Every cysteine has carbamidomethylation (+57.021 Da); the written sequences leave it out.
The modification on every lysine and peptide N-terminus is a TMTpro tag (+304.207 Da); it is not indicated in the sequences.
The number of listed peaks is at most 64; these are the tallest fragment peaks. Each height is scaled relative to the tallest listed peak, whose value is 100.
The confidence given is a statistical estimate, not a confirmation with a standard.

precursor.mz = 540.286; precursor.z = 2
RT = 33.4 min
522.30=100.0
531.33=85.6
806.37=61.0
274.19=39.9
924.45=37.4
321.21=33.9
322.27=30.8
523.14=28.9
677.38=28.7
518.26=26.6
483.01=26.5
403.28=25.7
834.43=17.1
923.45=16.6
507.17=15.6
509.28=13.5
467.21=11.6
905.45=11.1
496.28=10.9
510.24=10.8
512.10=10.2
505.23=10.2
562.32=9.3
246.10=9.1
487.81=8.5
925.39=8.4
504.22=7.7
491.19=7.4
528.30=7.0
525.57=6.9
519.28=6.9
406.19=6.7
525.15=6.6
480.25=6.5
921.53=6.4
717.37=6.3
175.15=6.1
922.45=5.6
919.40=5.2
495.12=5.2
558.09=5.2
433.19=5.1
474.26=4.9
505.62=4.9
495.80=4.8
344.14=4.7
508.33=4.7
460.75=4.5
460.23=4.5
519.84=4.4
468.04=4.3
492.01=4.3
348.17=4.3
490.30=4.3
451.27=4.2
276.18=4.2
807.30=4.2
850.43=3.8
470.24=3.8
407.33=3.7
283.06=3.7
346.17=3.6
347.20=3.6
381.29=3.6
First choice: AGEDEVR
Confidence: 50%
Other contenders: ADADEVR, 40%
More than one peptide fits the precursor and some of the fragments.
Precursor neutral mass: 1078.557 Da
Ions assigned for the leading candidate: y1+ at 175.15, y2+ at 274.19, a1+ at 348.17, y3+ at 403.28, b2+ at 433.19, y4+ at 518.26, y4+ 13C at 519.28, precursor-H2O++ at 531.33, b3+ at 562.32, b4+ at 677.38, b5+ at 806.37, b5+ 13C at 807.30, b6+ at 905.45

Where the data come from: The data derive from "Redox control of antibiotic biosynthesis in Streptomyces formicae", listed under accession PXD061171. Organism(s): Streptomyces formicae. Sample details: material: whole-cell biomass; medium: SFM agar; time: 5 days growth. Digestion enzyme: trypsin. Data were collected with CID fragmentation on Orbitrap Eclipse. Fragment tolerance: 0.5 m/z.